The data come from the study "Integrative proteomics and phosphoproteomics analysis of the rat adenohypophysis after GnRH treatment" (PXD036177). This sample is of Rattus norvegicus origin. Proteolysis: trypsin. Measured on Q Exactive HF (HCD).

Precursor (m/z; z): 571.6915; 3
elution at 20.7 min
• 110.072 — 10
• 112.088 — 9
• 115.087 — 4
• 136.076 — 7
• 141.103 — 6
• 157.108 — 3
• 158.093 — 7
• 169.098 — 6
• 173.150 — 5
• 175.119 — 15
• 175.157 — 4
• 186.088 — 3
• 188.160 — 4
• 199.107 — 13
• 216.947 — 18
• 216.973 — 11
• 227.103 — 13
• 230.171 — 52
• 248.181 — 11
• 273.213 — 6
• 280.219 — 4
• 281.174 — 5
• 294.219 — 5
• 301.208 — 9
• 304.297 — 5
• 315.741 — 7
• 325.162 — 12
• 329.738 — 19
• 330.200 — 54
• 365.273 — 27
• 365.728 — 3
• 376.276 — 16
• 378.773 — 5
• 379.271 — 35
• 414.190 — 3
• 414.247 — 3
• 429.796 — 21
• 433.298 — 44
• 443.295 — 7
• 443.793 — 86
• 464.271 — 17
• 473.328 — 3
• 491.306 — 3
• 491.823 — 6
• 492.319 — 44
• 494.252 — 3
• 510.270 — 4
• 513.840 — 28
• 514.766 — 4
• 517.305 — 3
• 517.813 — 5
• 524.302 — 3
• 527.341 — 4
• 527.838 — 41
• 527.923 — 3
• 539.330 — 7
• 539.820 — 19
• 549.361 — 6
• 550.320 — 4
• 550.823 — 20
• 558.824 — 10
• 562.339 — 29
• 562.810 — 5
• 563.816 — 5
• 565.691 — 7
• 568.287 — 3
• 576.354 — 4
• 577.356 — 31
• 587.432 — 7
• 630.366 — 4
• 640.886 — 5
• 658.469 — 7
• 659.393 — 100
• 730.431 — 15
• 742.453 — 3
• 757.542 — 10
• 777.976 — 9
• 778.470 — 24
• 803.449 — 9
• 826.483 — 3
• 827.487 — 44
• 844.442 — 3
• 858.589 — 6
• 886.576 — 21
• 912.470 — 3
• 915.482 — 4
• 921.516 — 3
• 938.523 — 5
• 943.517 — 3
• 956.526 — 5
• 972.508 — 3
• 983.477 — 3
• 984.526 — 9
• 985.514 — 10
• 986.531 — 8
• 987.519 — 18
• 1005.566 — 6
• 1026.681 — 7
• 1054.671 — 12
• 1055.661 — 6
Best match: [TMT6plex]-K[TMT6plex]AVEPAPEGK[TMT6plex] (firm)
PTMs: a TMT 6/10/11-plex tag on the N-terminus, a TMT 6/10/11-plex tag on K1 and a TMT 6/10/11-plex tag on K10 | Molecular formula: C69[13C]12H136N15[15N]3O21 | Calculated monoisotopic mass: 1712.0441 Da | Bonds covered: 9 of 9 | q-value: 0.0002 | Precursor neutral mass: 1712.053 Da | Order not shown by the fragments: none
Explained peaks: internal-PA-CO at 141.103 | internal-PA at 169.098 | internal-EP-CO at 199.107 | internal-EP at 227.103 | cleaved tag at 230.171 | b1++ at 294.219 | b2++ at 329.738 | y4++ at 330.200 | y1 at 376.276 | b3++ at 379.271 | y6++ at 414.247 | y2 at 433.298 | b4++ at 443.793 | b5++ at 492.319 | b6++ at 527.838 | y3 at 562.339 | y9++ at 563.816 | precursor-H2O+++ at 565.691 | b1 at 587.432 | b8++ at 640.886 | b2 at 658.469 | y4 at 659.393 | y5 at 730.431 | b3 at 757.542 | y6 at 827.487 | a4 at 858.589 | b4 at 886.576 | y7-H2O at 938.523 | y7 at 956.526 | a6 at 1026.681 | b6 at 1054.671